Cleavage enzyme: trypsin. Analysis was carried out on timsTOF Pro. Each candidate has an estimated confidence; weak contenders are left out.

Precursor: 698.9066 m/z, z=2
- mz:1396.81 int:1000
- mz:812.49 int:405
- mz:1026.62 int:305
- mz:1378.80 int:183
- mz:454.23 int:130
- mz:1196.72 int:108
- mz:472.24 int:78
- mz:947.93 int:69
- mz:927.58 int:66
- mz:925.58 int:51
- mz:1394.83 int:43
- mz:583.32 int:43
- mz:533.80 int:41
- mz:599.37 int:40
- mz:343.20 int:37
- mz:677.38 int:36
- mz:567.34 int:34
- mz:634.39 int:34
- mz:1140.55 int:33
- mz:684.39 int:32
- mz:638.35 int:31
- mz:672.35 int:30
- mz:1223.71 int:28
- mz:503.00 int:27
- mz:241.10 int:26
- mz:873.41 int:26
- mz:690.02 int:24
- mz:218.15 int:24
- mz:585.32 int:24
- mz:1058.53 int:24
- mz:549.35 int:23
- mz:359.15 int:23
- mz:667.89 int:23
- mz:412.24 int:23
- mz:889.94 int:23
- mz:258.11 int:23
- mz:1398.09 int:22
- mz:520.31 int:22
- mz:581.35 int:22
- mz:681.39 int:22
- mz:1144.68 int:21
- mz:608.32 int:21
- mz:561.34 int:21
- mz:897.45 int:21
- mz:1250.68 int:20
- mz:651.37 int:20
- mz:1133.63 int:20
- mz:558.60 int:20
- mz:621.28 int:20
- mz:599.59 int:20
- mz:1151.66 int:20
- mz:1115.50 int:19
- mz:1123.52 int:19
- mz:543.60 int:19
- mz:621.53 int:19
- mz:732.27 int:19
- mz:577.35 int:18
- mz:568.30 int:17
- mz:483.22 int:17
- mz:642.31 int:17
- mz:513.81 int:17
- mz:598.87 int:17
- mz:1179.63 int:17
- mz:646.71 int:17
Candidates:
1. EAGLTIPDRLIAK (99%)
Mods: none
Formula: C62H109N17O19
Calculated mass: 1395.8086 Da
Matched intensity: 62%
Backbone bonds with an ion: 9 of 12
Identified fragments: 218.15 (y2); 258.11 (b3); 343.20 (AGLT internal); 454.23 (b5-H2O); 472.24 (b5); 513.81 (y9(2+)); 533.80 (b10(2+)); 585.32 (b6); 598.87 (y11(2+)); 634.39 (y12(2+)); 812.49 (y7); 925.58 (y8); 1026.62 (y9); 1196.72 (y11); 1250.68 (b12); 1396.81 (precursor)